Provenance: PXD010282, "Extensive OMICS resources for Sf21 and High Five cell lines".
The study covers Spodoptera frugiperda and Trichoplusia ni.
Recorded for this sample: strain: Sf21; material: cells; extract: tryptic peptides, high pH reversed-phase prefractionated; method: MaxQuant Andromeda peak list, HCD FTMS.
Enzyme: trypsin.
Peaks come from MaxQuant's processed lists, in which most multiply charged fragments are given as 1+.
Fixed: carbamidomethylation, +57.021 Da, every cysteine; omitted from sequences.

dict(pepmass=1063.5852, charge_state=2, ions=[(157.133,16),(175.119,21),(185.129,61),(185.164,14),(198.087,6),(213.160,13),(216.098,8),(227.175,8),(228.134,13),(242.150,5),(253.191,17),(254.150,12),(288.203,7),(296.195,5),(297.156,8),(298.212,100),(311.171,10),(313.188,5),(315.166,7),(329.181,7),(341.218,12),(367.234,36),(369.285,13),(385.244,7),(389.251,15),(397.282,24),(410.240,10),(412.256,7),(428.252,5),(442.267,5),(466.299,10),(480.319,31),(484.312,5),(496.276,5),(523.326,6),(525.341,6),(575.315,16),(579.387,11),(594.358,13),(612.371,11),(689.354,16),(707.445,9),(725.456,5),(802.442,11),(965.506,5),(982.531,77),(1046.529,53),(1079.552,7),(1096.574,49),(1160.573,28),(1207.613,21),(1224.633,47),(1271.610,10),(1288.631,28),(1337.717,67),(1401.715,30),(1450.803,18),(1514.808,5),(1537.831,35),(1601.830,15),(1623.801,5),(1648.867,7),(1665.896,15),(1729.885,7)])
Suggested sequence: ALLVQSIIQNPM[Oxidation]LNGETIR 0.95
Formula: C92H160N26O29S
Calculated monoisotopic mass: 2125.1565 Da
Mass error: -0.3 ppm
Share of listed intensity explained: 82%
Observed mass: 2125.156 Da
Residues the ladder does not order: A1-L2, P11-M12, G15-E16
Peak identities: 157.133 = a2 | 175.119 = y1 | 185.129 = b2 | 185.164 = internal LV-CO | 198.087 = internal QS-H2O | 213.160 = internal LV | 216.098 = internal QS | 227.175 = internal LL | 228.134 = internal VQ | 242.150 = internal IQ | 288.203 = y2 | 297.156 = internal VQS-H2O | 298.212 = b3 | 311.171 = internal QSI-H2O | 315.166 = internal VQS | 329.181 = internal QSI | 341.218 = internal LVQ | 369.285 = a4 | 389.251 = y3 | 397.282 = b4 | 428.252 = internal LVQS | 442.267 = internal QSII | 525.341 = b5 | 575.315 = y5 | 594.358 = b6-H2O | 612.371 = b6 | 689.354 = y6 | 707.445 = b7-H2O | 725.456 = b7 | 802.442 = y7 | 982.531 = y9-CH4SO | 1046.529 = y9 | 1096.574 = y10-CH4SO | 1160.573 = y10 | 1224.633 = y11-CH4SO | 1271.610 = y11-NH3 | 1288.631 = y11 | 1337.717 = y12-CH4SO | 1401.715 = y12 | 1450.803 = y13-CH4SO | 1514.808 = y13 | 1537.831 = y14-CH4SO | 1601.830 = y14 | 1665.896 = y15-CH4SO | 1729.885 = y15